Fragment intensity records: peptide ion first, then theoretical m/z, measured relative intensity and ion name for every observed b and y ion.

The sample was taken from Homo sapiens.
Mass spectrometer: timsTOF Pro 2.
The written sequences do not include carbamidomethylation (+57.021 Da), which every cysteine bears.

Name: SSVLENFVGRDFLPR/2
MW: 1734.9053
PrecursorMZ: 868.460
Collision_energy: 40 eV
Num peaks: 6
272.172 63 y2
532.324 100 y4
630.309 63 b6
647.351 58 y5
1106.611 17 y9
1204.596 31 b11

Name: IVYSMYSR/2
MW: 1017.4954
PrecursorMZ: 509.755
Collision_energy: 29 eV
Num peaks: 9
213.160 7 b2
262.151 11 y2
376.223 5 b3
425.214 9 y3
463.255 1 b4
556.255 29 y4
643.287 36 y5
806.350 100 y6
905.419 27 y7

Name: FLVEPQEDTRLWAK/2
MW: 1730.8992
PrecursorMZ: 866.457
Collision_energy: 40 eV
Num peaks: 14
261.160 89 b2
360.228 69 b3
489.271 72 b4
517.313 89 y4
586.324 91 b5
714.382 100 b6
774.462 19 y6
889.489 80 y7
958.452 70 b8
1018.532 93 y8
1146.590 26 y9
1243.643 44 y10
1372.686 78 y11
1471.754 19 y12

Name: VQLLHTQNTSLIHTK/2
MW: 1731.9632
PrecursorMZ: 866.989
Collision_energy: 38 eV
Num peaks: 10
341.218 100 b3
385.219 52 y3
498.303 35 y4
591.361 49 b5
692.409 85 b6
913.510 75 y8
1142.616 13 y10
1279.675 15 y11
1348.758 34 b12
1392.759 75 y12

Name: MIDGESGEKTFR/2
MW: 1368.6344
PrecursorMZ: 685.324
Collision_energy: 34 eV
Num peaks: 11
417.180 83 b4
546.223 51 b5
551.330 49 y4
680.373 42 y5
737.394 57 y6
824.426 45 y7
953.469 32 y8
1010.490 55 y9
1048.462 69 b10
1125.517 48 y10
1195.530 100 b11

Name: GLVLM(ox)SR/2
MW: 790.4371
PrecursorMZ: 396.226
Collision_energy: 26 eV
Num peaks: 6
262.151 17 y2
270.181 9 b3
409.186 50 y3
522.270 73 y4
621.339 100 y5
734.423 2 y6

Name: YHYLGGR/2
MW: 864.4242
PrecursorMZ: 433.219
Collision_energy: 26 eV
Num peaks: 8
289.162 6 y3
301.130 24 b2
402.246 31 y4
464.193 9 b3
565.309 100 y5
577.277 6 b4
634.298 5 b5
702.368 11 y6

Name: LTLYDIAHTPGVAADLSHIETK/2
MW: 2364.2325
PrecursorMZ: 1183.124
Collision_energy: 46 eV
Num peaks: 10
627.346 23 y5
719.397 37 b6
827.462 65 y7
927.493 13 b8
1013.526 37 y9
1028.541 16 b9
1084.563 34 y10
1182.615 39 b11
1183.632 100 y11
1337.706 6 y13

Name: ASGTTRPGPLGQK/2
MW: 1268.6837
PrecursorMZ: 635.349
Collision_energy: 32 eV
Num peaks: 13
275.171 45 y2
332.193 100 y3
542.330 67 y5
574.294 43 b6
696.404 61 y7
728.369 27 b8
825.421 28 b9
938.505 31 b10
953.553 59 y9
995.527 32 b11
1054.600 18 y10
1111.622 43 y11
1123.585 30 b12

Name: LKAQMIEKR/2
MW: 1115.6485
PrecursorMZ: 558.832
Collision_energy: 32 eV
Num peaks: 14
242.186 12 b2
303.214 14 y2
313.223 30 b3
432.257 8 y3
441.282 7 b4
545.341 8 y4
572.323 5 b5
676.381 38 y5
685.407 3 b6
804.440 40 y6
814.449 11 b7
875.477 100 y7
942.544 8 b8
1003.572 8 y8